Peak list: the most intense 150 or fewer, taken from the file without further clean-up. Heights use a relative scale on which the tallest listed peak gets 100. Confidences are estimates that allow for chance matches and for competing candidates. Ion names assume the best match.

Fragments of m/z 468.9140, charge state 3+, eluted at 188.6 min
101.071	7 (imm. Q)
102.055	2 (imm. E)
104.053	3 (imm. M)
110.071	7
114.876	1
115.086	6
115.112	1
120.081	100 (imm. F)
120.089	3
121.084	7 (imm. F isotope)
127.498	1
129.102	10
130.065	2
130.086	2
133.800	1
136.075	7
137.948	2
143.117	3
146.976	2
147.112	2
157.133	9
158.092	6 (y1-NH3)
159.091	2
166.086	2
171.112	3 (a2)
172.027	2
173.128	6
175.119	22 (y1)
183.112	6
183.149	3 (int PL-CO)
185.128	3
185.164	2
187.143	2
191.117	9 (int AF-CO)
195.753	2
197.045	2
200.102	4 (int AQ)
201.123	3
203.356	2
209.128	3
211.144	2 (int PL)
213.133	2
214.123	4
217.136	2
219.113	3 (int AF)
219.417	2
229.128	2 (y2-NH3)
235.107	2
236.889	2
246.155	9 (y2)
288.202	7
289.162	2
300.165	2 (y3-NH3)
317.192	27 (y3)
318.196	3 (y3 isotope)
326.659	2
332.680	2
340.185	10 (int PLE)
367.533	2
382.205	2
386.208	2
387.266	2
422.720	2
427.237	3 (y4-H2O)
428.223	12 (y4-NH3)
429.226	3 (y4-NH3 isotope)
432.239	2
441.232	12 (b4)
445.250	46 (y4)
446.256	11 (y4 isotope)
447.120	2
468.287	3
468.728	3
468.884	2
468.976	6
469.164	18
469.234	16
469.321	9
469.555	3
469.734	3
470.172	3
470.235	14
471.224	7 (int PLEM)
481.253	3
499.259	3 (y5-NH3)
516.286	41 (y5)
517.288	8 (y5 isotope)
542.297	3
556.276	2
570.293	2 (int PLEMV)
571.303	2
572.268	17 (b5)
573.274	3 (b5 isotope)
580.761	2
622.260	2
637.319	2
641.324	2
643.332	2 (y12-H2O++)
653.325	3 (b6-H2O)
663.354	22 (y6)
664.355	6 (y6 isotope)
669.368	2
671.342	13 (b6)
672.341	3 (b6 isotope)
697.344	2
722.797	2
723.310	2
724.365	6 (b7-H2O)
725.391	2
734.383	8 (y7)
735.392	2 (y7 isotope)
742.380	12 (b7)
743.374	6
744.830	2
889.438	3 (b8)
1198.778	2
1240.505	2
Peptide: TPLEMVAFAQAAR [very strong]
Theoretical neutral mass: 1403.7231 Da; Precursor mass error: -2.1 ppm; Share of listed intensity explained: 65%; Residues the ladder does not order: T1-E4

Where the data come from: Recorded for this sample: organism: Synechococcus; treatment: cyanophage infection. Proteins were proteolysed with trypsin. Instrument: Q Exactive; fragmentation: HCD.